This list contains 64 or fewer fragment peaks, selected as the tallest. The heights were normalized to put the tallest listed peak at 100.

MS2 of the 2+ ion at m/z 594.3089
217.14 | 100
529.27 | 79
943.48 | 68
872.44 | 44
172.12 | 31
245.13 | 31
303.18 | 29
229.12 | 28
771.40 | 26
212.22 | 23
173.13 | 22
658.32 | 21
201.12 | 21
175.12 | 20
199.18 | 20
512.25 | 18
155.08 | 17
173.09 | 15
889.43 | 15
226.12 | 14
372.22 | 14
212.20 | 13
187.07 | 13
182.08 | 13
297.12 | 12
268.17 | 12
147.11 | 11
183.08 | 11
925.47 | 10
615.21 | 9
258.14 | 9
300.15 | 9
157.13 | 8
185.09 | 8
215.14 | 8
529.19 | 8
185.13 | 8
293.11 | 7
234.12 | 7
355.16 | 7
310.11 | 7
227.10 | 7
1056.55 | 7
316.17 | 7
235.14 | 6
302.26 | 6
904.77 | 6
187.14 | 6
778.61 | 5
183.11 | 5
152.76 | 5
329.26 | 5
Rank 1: MLATLEPEQR
Confidence: 0.99
Modifications: none
Elemental formula: C50H86N14O17S
Theoretical neutral mass: 1186.6016 Da
Matched intensity: 57%
Bonds covered: 7 of 9
Source protein: Delta-1-pyrroline-5-carboxylate synthase (ALDH18A1, P54886)
Organism: Homo sapiens
Neutral mass: 1186.603 Da
Stretches of unproven order: M1-L2, P7-E8
Peak identities:
217.14 | 100 [a2]
529.27 | 79 [y4]
943.48 | 68 [y8]
872.44 | 44 [y7]
172.12 | 31 [?]
245.13 | 31 [b2]
303.18 | 29 [y2]
229.12 | 28 [?]
771.40 | 26 [y6]
212.22 | 23 [?]
173.13 | 22 [?]
658.32 | 21 [y5]
201.12 | 21 [?]
175.12 | 20 [y1]
199.18 | 20 [?]
512.25 | 18 [y4-NH3]
155.08 | 17 [AT-H2O internal]
173.09 | 15 [AT internal]
889.43 | 15 [?]
226.12 | 14 [?]
372.22 | 14 [?]
212.20 | 13 [?]
187.07 | 13 [?]
182.08 | 13 [?]
297.12 | 12 [?]
268.17 | 12 [?]
147.11 | 11 [?]
183.08 | 11 [?]
925.47 | 10 [y8-H2O]
615.21 | 9 [?]
258.14 | 9 [?]
300.15 | 9 [?]
157.13 | 8 [LA-CO internal]
185.09 | 8 [?]
215.14 | 8 [TL internal]
529.19 | 8 [?]
185.13 | 8 [LA internal]
293.11 | 7 [?]
234.12 | 7 [?]
355.16 | 7 [?]
310.11 | 7 [?]
227.10 | 7 [EP internal]
1056.55 | 7 [?]
316.17 | 7 [b3]
235.14 | 6 [?]
302.26 | 6 [?]
904.77 | 6 [?]
187.14 | 6 [TL-CO internal]
778.61 | 5 [?]
183.11 | 5 [?]
152.76 | 5 [?]
329.26 | 5 [?]

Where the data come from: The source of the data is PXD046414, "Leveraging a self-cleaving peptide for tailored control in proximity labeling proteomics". Sampled organism(s): Homo sapiens. Experimental condition: material: cells; extract: streptavidin pull-down of biotinylated proteins. The digest was prepared with trypsin. Analysis was carried out on Q Exactive HF. Where isotope peaks gave a fragment's charge, it was converted to its singly charged m/z.